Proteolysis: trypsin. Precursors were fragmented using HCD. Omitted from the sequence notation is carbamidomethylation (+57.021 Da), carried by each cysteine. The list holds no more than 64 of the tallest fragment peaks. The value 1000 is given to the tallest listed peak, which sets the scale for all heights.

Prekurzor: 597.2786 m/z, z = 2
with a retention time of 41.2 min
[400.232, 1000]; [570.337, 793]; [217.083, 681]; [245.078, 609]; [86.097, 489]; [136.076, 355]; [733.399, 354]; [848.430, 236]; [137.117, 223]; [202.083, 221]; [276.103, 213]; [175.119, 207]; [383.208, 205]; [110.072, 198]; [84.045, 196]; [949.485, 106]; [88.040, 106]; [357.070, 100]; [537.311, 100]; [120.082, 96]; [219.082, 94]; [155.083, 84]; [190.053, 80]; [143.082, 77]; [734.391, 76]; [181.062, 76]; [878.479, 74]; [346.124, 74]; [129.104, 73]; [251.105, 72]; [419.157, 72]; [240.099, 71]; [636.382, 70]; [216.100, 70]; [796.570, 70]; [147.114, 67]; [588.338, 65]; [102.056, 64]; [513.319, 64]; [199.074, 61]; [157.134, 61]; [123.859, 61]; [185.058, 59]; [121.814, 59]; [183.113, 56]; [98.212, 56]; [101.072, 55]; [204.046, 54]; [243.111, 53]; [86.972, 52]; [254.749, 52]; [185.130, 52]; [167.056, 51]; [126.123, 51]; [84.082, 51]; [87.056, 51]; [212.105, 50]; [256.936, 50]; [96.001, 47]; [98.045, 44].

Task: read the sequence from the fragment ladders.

The precursor m/z of 597.2786 at charge 2+ translates to a neutral mass of 1192.543 Da.

In the y series, reading runs from the C-terminus and begins at water plus a proton (19.018):
y1 175.119: +156.101 = R
y3 400.232: +225.113 = a gap that may be P + Q (this step gives no order)
y4 513.319: +113.087 = L/I
y5 570.337: +57.018 = G
y6 733.399: +163.062 = Y
y7 848.430: +115.031 = perhaps D
y8 949.485: +101.055 = T
Going from the last y ion to the whole peptide (MH+): 244.06 = a gap that may be D + E (this step gives no order)

The b ladder begins at 1.007 (a proton) and is read from the N-terminus:
b2 245.078: +244.071 = a gap that may be D + E, or M(+15.99) + P (this step gives no order)
b3 346.124: +101.046 = T

Result: <gap 244.071>T<gap 115.031>YGL<gap 225.113>R, incomplete where a mass is shown. L is written for L/I.

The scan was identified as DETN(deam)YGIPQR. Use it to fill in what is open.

244.071: DE, 244.070 by calculation
115.031: N(deam), 115.027 by calculation
225.113: PQ, 225.111 by calculation
Whole peptide: calculated 1192.536 Da, measured 1192.543.

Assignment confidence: 99%
Peak identities:
84.045	immonium E-H2O
86.097	immonium L/I
88.040	a1
101.072	immonium Q
102.056	immonium E
136.076	immonium Y
175.119	y1
217.083	a2
245.078	b2
346.124	b3
383.208	y3-NH3
400.232	y3
513.319	y4
570.337	y5
733.399	y6
848.430	y7
949.485	y8